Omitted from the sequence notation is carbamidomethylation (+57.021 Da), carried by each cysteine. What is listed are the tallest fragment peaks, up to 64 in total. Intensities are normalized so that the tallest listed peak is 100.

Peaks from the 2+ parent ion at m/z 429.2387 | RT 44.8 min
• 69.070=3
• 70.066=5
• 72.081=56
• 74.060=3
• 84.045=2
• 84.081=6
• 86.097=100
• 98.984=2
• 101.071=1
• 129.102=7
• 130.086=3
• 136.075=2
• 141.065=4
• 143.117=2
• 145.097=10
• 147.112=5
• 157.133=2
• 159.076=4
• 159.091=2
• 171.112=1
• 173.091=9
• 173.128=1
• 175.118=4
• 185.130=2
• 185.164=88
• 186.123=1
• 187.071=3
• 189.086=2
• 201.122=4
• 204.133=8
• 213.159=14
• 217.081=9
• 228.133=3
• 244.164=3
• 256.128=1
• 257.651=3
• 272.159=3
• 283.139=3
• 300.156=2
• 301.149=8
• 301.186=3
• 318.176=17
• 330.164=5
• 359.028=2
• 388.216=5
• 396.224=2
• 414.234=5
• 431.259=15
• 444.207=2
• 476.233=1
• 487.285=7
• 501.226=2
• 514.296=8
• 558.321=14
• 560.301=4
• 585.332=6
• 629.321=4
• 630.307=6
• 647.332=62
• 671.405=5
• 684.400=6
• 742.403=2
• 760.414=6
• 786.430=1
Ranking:
* ADIAVSGPK - 0.99
Mods: none
Theoretical neutral mass: 856.4654 Da
Bonds covered: 8 of 8
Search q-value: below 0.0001
Fragment annotation: {"Imm-P": 70.066, "Imm-V": 72.081, "Imm-K-NH3": 84.081, "Imm-L/I": 86.097, "y1-H2O": 129.102, "y1-NH3": 130.086, "y1": 147.112, "a2": 159.076, "b2": 187.071, "y2": 244.164, "a3": 272.159, "b3": 300.156, "y3": 301.186, "y4": 388.216, "y5": 487.285, "y6": 558.321, "y7": 671.405, "y8": 786.430}

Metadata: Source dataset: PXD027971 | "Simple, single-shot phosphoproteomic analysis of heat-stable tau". The study covers Macaca mulatta and Rattus norvegicus. Sample details: material: dorsolateral prefrontal cortex; time: 15.5 years of age; age group: young; extract: heat-stable fraction, total lysate (unenriched). The protease here was trypsin. What were the spectra measured on? Q Exactive.